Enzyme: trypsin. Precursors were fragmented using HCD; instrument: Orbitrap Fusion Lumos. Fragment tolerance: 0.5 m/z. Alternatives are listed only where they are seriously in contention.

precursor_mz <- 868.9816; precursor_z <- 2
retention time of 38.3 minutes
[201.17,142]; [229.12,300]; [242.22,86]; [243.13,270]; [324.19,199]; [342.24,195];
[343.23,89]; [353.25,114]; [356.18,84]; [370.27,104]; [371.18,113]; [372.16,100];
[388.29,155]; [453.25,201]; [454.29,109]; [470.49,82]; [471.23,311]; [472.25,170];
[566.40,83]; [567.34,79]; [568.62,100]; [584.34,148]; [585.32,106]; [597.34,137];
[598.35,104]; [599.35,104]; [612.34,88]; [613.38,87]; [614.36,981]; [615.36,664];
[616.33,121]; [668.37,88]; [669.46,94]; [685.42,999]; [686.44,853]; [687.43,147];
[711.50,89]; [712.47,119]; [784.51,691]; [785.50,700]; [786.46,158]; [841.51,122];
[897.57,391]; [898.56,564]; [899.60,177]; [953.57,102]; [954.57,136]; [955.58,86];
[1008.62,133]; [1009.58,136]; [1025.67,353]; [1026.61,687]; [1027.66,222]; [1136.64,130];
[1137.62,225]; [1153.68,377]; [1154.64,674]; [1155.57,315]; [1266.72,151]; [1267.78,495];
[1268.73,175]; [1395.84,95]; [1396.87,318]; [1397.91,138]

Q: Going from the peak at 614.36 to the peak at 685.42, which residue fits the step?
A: Gap 71.06: alanine (A), residue mass 71.04.

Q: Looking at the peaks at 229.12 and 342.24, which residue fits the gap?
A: The difference is 113.12, which corresponds to leucine or isoleucine (L/I), residue mass 113.08.

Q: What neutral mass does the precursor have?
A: Subtract 1.00728 from the m/z and multiply the result by 2: 1735.949 Da.

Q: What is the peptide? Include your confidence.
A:
  EVIELQQLVAPEVNR, 99%

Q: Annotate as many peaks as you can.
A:
y3: 388.29
y5: 614.36
y6: 685.42
y7: 784.51
y8: 897.57
y9: 1025.67
y10: 1153.68
y11: 1266.72
y12: 1395.84
b2: 229.12
b3: 342.24
b4: 471.23
b5: 584.34
b6: 712.47
b8: 953.57
y3-H2O: 370.27
y3-NH3: 371.18
y5-NH3: 597.34
y6-NH3: 668.37
y9-NH3: 1008.62
y10-NH3: 1136.64
b3-H2O: 324.19
b4-H2O: 453.25
b5-H2O: 566.40
a2: 201.17

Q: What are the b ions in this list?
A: b2, b3, b4, b5, b6 and b8.

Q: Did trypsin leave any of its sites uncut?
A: Count: 0.

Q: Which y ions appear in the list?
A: y3, y5, y6, y7, y8, y9, y10, y11 and y12.